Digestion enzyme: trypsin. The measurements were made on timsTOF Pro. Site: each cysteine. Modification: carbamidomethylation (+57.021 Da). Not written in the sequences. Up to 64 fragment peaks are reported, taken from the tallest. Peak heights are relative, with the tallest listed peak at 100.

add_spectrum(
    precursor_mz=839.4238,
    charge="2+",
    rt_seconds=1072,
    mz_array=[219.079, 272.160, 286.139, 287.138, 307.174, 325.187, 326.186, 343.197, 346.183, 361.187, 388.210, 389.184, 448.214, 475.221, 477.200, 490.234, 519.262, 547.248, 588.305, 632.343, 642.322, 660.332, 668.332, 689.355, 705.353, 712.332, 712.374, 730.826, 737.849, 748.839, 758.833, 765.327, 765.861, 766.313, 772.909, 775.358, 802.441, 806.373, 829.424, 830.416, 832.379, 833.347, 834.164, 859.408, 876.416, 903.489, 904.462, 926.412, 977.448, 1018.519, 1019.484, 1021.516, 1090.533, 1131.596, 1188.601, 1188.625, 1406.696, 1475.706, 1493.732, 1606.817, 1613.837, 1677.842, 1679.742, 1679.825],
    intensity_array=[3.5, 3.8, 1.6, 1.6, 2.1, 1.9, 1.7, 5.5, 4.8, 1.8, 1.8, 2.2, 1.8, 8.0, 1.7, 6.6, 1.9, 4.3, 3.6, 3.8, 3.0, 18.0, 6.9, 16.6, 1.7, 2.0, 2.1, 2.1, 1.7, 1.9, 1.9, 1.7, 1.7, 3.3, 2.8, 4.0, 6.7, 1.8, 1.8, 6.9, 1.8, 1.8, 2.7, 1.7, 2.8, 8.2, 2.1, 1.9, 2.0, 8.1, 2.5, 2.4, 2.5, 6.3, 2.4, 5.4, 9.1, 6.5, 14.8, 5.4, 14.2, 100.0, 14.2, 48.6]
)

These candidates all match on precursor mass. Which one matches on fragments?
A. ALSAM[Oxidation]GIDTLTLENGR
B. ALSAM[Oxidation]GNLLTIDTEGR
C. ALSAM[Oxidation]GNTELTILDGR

Chosen: A (ALSAM[Oxidation]GIDTLTLENGR). b and y ions matched: 21 for A, 12 for B and 10 for C.

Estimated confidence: confident
Peak assignments:
346.18: y3
475.22: y4
588.31: y5
689.36: y6
802.44: y7
903.49: y8
1018.52: y9
1131.60: y10
1188.63: y11
668.33: y12 2+
1406.70: y13
1493.73: y14
1606.82: y15
272.16: b3
343.20: b4
490.23: b5
547.25: b6
660.33: b7
775.36: b8
876.42: b9
1090.53: b11
1475.71: y14-H2O
325.19: b4-H2O
642.32: b7-H2O
519.26: a6
632.34: a7
830.42: p-H2O 2+
1677.84: p
219.08: internal-AM[Oxidation]
286.14: internal-GID
389.18: internal-AM[Oxidation]GI